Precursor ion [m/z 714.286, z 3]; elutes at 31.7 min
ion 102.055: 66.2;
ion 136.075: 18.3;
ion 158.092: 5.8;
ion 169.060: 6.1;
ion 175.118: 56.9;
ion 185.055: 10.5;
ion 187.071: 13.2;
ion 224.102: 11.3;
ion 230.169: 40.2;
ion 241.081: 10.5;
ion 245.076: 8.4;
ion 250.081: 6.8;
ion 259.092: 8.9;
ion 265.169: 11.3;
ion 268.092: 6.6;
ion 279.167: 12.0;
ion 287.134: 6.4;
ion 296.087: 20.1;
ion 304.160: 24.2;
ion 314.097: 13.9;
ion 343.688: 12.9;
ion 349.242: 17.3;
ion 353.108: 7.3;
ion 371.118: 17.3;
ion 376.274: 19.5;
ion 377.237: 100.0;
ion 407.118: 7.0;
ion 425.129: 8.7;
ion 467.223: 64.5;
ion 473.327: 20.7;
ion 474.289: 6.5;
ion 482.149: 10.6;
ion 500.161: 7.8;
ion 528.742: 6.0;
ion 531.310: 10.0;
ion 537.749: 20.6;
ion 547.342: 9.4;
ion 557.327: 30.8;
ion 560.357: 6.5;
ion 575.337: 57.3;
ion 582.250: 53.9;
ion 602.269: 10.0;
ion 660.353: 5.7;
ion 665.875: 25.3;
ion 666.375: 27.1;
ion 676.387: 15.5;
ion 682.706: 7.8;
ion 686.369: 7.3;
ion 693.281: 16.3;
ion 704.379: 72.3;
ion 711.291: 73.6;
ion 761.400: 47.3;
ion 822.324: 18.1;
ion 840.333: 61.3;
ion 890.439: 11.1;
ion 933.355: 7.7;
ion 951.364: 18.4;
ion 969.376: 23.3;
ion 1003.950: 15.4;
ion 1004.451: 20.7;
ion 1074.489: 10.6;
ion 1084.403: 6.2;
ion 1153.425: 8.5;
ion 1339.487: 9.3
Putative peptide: (+229.16)-FPTEGES(+79.97)DEEEDYER
Conf.: 0.99
Formula: C84[13C]4H127N19[15N]O40P | Theoretical neutral mass: 2139.8361 Da | Share of listed intensity explained: 73% | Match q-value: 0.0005 | Taxon: Danio rerio | Order not shown by the fragments: none
Assigned peaks: 377.237 -> b1, 711.291 -> y5, 704.379 -> b4, 102.055 -> imm(E), 467.223 -> y3, 840.333 -> y6, 575.337 -> b3, 175.118 -> y1, 582.250 -> y4, 761.400 -> b5, 230.169 -> intact tag, 557.327 -> b3-H2O, 304.160 -> y2, 969.376 -> y7, 951.364 -> y7-H2O, 136.075 -> imm(Y), 822.324 -> y6-H2O, 349.242 -> a1, 693.281 -> y5-H2O, 676.387 -> a4, 187.071 -> int. EG, 890.439 -> b6, 1074.489 -> b8-H3PO4, 241.081 -> int. EE-H2O, 547.342 -> a3, 1339.487 -> y11-H3PO4, 259.092 -> int. EE, 1153.425 -> y9-H3PO4, 245.076 -> int. DE, 686.369 -> b4-H2O, 474.289 -> b2, 287.134 -> y2-NH3, 1084.403 -> y8, 169.060 -> int. EG-H2O, 158.092 -> y1-NH3

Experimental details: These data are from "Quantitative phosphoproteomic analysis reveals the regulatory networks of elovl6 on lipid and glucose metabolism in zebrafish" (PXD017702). Taxon: Danio rerio. Conditions of this sample: material: liver; extract: IMAC phosphopeptide enrichment; tmt mix: wild type and elovl6 knockout livers. The proteins had been digested by trypsin. Spectra from Q Exactive Plus, fragmentation method HCD.